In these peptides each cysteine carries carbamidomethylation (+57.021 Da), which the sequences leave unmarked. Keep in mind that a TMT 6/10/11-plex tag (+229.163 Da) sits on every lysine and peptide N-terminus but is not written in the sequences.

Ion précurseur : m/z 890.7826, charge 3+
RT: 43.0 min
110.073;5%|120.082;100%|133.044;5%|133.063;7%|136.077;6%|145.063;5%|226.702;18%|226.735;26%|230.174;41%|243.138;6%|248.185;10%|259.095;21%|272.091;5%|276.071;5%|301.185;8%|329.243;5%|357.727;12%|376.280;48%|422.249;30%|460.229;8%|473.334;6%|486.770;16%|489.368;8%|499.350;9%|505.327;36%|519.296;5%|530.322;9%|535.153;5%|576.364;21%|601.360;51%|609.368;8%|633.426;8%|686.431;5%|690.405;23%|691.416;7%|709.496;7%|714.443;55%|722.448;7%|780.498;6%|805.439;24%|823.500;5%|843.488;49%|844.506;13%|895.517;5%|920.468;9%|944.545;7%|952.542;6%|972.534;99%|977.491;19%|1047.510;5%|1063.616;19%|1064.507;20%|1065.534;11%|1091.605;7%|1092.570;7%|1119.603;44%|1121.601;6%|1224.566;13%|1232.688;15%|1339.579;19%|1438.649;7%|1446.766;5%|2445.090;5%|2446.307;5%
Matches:
* VSNALEEFLVDCSGDDNAEK	confident, 99%
PTMs: only the fixed ones | Molecular formula: C107[13C]8H182N26[15N]2O42S | Calculated mass: 2669.2896 Da | Precursor mass error: +13.6 ppm | Bonds covered: 18 of 19 | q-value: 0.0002 | Neutral mass: 2669.326 Da
Assigned peaks:
376.28 y1
505.33 y2
576.36 y3
690.41 y4
805.44 y5
920.47 y6
977.49 y7
1064.51 y8
1224.57 y9
1339.58 y10
1438.65 y11
329.24 b1
530.32 b3
601.36 b4
714.44 b5
843.49 b6
972.53 b7
1119.60 b8
1232.69 b9
1446.77 b11
944.55 a7
1091.61 a8
145.06 internal-SG
243.14 internal-LE
259.10 internal-EE
276.07 internal-DC
120.08 immonium F
133.04 immonium C(cam)
230.17 intact tag
691.42 y4 13C

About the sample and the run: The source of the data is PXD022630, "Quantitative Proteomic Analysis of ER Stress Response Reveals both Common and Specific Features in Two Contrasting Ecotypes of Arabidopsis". The sample comes from Arabidopsis thaliana. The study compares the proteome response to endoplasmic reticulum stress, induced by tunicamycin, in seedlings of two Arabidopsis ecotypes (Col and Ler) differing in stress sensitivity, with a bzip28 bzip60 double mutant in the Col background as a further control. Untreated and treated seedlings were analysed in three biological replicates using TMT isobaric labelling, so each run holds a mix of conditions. Sample details: material: whole seedlings. The proteins underwent trypsin digestion. The measurements used Q Exactive as the mass spectrometer and HCD for fragmentation.